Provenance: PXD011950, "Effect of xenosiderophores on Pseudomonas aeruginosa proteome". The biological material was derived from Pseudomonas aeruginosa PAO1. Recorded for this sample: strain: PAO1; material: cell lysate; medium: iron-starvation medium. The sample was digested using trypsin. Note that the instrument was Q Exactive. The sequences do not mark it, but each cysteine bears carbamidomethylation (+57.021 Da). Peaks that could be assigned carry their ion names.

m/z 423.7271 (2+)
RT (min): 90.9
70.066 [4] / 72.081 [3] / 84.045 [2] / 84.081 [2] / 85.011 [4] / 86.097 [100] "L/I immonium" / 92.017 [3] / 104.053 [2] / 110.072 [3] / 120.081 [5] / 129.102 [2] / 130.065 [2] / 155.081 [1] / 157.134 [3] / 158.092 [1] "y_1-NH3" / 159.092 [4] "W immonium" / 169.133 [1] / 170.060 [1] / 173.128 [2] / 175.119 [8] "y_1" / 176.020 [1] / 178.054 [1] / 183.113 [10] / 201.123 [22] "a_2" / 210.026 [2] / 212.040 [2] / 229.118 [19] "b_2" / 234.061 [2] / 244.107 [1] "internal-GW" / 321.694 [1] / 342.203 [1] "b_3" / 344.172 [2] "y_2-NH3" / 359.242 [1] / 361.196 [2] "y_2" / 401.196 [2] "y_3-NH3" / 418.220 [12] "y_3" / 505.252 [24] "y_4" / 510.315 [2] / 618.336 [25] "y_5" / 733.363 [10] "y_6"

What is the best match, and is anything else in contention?
LDLSGWR
Confidence: near certain, 99%

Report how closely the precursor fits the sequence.
Against the calculated m/z of 423.7271, the error is +0.1 ppm.

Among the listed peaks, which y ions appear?
y1, y2, y3, y4, y5 and y6.

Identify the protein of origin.
PvdL (pvdL, Q9I157), residues 286 to 292.